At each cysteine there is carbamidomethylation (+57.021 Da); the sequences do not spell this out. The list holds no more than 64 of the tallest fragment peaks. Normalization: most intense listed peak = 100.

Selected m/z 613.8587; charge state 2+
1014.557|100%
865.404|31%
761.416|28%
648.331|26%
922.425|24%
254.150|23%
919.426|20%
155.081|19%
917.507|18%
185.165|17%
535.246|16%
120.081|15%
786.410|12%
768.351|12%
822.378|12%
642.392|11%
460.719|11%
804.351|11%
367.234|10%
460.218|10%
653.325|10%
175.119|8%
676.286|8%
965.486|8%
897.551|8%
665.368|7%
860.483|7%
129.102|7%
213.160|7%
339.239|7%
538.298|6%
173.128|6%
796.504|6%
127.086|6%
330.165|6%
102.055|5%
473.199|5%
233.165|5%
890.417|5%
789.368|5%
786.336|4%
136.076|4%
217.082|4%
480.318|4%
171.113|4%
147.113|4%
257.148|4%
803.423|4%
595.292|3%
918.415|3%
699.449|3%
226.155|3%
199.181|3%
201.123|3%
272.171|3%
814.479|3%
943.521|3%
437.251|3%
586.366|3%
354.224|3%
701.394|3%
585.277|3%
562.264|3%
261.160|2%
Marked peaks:
ion	m/z
y1 +R	175.119
y5	535.246
y6 +L	648.331
y7 +I	761.416
y8 +V	860.483
y9 +G	917.507
y10 +P	1014.557
b2 +LV	213.160
b4 +PG	367.234
a2	185.165
a4	339.239
internal VPG	254.150
internal PGVIL	480.318
Match: LVPGVILSDGTR [almost certain, 99%]
Modifications: none | Monoisotopic mass: 1225.7030 Da | Precursor error: -0.2 ppm | Explained intensity: 43% | Bonds covered: 7 of 11 | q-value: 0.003 | Source protein: Delta(14)-sterol reductase (LOC107792080, A0A1S3ZZH7) | Residues: 38-49 | Neutral mass: 1225.703 Da

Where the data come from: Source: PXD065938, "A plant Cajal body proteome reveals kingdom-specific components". The sample was sourced from Nicotiana benthamiana. The peptides result from digestion with trypsin. The peak lists were processed by MaxQuant, which moves fragments of known charge to their 1+ m/z.